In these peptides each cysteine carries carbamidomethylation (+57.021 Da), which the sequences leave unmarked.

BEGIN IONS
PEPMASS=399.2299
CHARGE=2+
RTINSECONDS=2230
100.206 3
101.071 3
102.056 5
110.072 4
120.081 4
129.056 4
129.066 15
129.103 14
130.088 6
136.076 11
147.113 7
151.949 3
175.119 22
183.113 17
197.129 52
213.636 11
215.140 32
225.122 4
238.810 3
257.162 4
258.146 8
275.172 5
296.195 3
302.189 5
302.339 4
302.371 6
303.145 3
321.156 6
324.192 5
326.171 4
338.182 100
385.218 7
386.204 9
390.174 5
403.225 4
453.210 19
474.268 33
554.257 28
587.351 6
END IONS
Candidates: {"(pyro)-QVIAQQK": 0.99}
PTMs: cyclisation to pyroglutamate on the N-terminus
Elemental formula: C35H60N10O11
Mass error: +1.2 ppm
Matched intensity: 26%
Backbone bonds with an ion: 4 of 6
Protein: tRNA threonylcarbamoyladenosine dehydratase 2 (TCD2, P36101)
Peak annotations: y1+ = 147.113 | y2+ = 275.172 | y4+ = 474.268 | y5+ = 587.351 | b3+ = 324.192 | y1-H2O+ = 129.103 | y1-NH3+ = 130.088 | y2-H2O+ = 257.162 | y2-NH3+ = 258.146 | y3-H2O+ = 385.218 | y3-NH3+ = 386.204 | a2+ = 183.113 | a3+ = 296.195 | imm. Q = 101.071

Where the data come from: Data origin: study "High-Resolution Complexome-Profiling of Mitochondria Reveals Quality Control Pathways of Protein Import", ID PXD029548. organism=Saccharomyces cerevisiae. Mitochondria (1 mg) isolated by differential centrifugation, solubilised in 1% digitonin, separated by blue native gradient PAGE, cryo-sliced (300 µm); slices digested and analysed by LC-MS/MS on an Orbitrap Exploris 480. Conditions of this sample: material: isolated mitochondria; extract: digitonin-solubilised protein complexes, blue native gel slice; fraction: gel slice 113. Proteolytic enzyme: trypsin. The instrument was Orbitrap Exploris 480.